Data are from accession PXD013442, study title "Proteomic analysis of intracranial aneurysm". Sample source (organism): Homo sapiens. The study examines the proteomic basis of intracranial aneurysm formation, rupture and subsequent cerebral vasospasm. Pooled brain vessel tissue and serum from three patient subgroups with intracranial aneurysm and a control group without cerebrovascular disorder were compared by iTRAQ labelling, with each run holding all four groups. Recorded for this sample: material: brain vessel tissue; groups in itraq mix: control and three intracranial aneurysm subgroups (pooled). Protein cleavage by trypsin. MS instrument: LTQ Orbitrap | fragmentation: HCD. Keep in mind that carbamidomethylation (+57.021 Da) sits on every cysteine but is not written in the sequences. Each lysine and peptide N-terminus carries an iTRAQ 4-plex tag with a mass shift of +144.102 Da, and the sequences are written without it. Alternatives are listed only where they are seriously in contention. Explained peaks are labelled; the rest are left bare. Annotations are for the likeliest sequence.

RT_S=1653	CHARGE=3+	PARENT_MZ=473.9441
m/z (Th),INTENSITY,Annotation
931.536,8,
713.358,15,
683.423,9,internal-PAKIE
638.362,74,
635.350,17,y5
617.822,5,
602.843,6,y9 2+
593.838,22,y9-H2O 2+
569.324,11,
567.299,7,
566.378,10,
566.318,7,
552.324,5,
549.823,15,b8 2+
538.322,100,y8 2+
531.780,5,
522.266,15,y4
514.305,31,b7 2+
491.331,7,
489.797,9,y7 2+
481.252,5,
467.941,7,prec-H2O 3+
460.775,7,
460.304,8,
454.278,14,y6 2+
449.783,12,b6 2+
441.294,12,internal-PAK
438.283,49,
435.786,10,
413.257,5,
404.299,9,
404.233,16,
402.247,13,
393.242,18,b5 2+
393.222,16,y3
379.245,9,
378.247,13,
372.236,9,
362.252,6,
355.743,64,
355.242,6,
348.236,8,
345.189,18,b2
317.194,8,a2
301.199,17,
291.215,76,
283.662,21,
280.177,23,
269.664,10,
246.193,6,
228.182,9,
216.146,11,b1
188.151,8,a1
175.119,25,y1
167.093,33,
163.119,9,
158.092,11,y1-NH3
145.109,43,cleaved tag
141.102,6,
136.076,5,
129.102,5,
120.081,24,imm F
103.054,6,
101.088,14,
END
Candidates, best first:
  AEPAKIEAFR: 99%
Modifications: only the fixed ones
Chemical formula: C59[13C]6H106N16[15N]2O17
Precursor error: -1.5 ppm
Intensity explained: 42%
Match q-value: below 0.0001
Source protein: Phosphoglycerate kinase 1 (PGK1, P00558)
Location: 142-151
Species: Homo sapiens